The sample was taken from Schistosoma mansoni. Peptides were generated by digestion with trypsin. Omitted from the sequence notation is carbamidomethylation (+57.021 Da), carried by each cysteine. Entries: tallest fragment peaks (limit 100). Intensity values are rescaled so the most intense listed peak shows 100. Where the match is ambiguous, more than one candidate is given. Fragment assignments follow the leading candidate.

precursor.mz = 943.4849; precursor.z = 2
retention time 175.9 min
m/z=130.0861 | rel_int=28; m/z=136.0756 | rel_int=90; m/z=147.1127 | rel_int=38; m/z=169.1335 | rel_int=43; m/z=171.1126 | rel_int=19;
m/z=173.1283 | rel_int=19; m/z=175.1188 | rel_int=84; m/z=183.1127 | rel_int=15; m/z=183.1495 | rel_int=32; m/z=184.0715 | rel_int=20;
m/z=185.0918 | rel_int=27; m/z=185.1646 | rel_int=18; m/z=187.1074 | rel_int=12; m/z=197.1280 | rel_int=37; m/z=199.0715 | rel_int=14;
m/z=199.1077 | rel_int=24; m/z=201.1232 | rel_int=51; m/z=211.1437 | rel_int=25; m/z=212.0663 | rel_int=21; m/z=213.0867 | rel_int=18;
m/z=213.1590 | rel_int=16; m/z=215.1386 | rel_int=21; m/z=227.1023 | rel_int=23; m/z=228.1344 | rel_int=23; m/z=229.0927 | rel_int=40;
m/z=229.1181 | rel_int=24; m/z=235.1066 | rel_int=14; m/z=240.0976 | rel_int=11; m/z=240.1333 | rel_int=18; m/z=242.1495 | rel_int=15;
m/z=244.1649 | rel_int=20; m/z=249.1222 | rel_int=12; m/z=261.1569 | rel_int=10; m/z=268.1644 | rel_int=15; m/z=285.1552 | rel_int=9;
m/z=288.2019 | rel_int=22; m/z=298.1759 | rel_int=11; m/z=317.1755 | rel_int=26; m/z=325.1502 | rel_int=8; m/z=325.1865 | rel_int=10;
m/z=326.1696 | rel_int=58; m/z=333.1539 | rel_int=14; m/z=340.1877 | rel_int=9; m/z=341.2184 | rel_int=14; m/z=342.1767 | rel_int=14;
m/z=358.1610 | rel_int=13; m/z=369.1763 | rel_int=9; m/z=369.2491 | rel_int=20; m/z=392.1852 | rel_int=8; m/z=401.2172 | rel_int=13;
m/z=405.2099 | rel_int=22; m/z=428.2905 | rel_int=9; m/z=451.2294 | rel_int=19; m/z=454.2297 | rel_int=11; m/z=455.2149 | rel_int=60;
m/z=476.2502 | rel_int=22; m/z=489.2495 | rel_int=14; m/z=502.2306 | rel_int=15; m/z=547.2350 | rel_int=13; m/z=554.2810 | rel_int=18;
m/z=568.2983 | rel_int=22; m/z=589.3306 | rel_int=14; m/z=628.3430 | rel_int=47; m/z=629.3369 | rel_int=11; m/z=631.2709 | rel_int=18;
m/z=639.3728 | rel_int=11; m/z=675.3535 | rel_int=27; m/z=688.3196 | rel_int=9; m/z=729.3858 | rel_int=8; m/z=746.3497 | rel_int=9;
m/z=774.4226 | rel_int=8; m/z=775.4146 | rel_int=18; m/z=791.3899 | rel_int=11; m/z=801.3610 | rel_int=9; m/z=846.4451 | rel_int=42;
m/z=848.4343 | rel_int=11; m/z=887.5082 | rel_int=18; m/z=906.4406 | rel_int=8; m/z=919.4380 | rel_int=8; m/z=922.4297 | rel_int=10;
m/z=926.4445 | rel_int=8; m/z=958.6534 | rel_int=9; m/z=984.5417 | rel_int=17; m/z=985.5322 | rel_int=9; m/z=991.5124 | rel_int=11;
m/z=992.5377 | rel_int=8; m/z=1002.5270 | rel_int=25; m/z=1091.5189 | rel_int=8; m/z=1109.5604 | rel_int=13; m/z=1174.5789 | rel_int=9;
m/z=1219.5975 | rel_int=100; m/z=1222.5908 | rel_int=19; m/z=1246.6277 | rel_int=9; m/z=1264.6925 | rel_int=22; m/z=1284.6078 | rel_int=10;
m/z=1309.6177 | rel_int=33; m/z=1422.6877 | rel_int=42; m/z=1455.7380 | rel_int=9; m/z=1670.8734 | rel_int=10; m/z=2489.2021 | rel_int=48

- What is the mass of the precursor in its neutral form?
  Taking the proton mass 1.00728 off the m/z and then multiplying by 2 gives 1884.955 Da.

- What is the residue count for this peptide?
  Length: 18 residues.

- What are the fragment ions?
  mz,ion
147.1127,y1 +K
261.1569,y2 +N
405.2099,y4 +SG
476.2502,y5 +A
589.3306,y6 +I
791.3899,y8 +SD
922.4297,y9 +M
1219.5975,y12 +PSL
197.1280,b2 +VP
554.2810,b5 +LDE
130.0861,y1-NH3
169.1335,a2

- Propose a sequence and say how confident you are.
  VPLDELPSLMSDIASGNK
Estimated probability: 0.99

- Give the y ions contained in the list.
  y1, y2, y4, y5, y6, y8, y9 and y12.

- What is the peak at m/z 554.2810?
  The peak at m/z 554.2810 is assigned to b5, which represents the first 5 residues (VPLDE), charge 1+.

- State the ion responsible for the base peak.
  Assignment for m/z 1219.5975: y12, i.e. the last 12 residues (PSLMSDIASGNK), charge 1+.

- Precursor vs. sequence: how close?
  Theory gives m/z 943.4824; the error is then +2.6 ppm.